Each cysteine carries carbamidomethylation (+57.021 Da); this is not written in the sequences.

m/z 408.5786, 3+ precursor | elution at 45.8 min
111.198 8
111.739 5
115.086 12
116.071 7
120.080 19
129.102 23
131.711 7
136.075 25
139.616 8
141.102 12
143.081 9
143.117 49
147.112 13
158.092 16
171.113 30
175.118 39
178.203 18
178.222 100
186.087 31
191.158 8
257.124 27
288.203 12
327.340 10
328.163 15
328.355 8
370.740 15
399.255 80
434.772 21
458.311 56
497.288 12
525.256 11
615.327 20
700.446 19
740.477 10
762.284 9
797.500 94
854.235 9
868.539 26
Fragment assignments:
y1	175.118
y2	288.203
y4	458.311
y5	700.446
y6	797.500
y6++	399.255
y7	868.539
y7++	434.772
b2	171.113
y1-NH3	158.092
a2	143.117
int AA-CO	115.086
int AA	143.081
int AN	186.087
int AAN	257.124
int AANA	328.163
Proposed peptides:
  VAANAPK[+114.0429]GILR - firm, 99%
PTMs: a diglycine remnant of ubiquitin on K7 | Monoisotopic mass: 1222.7146 Da | Error: -0.5 ppm | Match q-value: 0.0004 | Source protein: Clathrin heavy chain 1 (CLTC, Q00610) | Protein positions: 383-393 | Measured neutral mass: 1222.714 Da | Stretches of unproven order: V1-A2, A3-N4, G8-I9

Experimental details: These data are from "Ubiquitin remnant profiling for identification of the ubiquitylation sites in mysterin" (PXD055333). The sample was obtained from Homo sapiens. Recorded for this sample: strain: HEK293T; material: cells; genotype: mysterin RZ finger mutant (H4509A) overexpression; extract: K-ε-GG ubiquitin remnant peptide enrichment. The protease here was trypsin. Instrument = Orbitrap Fusion Lumos; fragmentation = HCD.